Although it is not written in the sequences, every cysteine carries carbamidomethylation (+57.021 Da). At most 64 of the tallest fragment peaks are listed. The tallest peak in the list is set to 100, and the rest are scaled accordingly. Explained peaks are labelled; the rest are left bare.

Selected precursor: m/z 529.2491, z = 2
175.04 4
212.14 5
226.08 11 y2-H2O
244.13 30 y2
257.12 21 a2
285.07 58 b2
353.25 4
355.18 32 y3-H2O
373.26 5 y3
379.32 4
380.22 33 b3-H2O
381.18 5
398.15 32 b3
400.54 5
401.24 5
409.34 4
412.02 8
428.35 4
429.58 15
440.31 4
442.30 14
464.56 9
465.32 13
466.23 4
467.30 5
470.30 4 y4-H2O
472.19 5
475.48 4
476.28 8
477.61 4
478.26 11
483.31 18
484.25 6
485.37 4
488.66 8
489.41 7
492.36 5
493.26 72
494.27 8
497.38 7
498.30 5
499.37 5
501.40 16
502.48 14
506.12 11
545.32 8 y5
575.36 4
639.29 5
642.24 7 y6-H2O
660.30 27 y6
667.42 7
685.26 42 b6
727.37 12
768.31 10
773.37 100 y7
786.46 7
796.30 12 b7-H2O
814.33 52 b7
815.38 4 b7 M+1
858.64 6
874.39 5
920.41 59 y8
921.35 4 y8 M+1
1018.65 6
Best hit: HFIS[+27.9949]GDEPK
Confidence in the match: high, 85%
PTMs: formylation on S4; Theoretical neutral mass: 1056.4876 Da; Precursor mass error: -3.8 ppm; Share of listed intensity explained: 58%; Backbone bonds with an ion: 6 of 8; Observed mass: 1056.484 Da

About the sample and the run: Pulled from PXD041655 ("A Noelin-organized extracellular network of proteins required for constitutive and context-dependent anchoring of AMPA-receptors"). Organisms in this study: Mus musculus and Rattus norvegicus. Sample conditions: method: Orbitrap Elite, nanoLC-MS/MS, CID top-10, positive; genotype: wild type; treatment: affinity purification with anti-GluA1-4 antibody mix. The protein sample was treated with trypsin for digestion. Fragmentation mode: CID. The fragment scans are low resolution (about ±0.5 m/z).